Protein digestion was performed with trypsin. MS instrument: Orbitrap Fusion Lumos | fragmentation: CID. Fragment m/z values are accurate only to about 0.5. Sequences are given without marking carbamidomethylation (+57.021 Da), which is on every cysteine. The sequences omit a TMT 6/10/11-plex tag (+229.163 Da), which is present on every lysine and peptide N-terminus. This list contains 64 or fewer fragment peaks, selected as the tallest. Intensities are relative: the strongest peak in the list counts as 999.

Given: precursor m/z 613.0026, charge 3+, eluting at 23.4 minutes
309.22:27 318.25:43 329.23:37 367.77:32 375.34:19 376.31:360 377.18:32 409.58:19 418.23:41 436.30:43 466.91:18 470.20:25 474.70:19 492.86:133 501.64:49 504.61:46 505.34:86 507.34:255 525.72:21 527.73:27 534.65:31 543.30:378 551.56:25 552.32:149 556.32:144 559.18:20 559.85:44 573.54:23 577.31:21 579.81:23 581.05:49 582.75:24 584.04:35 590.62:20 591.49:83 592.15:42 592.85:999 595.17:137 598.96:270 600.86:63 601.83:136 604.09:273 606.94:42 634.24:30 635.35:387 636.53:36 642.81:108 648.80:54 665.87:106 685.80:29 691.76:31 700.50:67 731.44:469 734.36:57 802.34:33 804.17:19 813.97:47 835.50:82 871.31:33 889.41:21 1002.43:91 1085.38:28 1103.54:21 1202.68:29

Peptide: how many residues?
Number of residues: 12.

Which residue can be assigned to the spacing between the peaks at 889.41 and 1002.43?
The spacing comes out at 113.02. That corresponds to leucine or isoleucine (L/I), residue mass 113.08.

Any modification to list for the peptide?
No reportable modification.

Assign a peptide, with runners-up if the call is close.
SQNDQSITVQMK, 0.99

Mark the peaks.
318.25 (y3^2), 367.77 (y4^2), 376.31 (y1), 377.18 (y1 13C), 418.23 (y5^2), 492.86 (b7-18^2), 507.34 (y2), 543.30 (b8-18^2), 552.32 (b8^2), 592.85 (b9-18^2), 601.83 (b9^2), 635.35 (y3), 636.53 (y3 13C), 665.87 (b10^2), 731.44 (b11^2), 734.36 (y4), 802.34 (b5), 835.50 (y5), 889.41 (b6), 1002.43 (b7), 1103.54 (b8), 1202.68 (b9)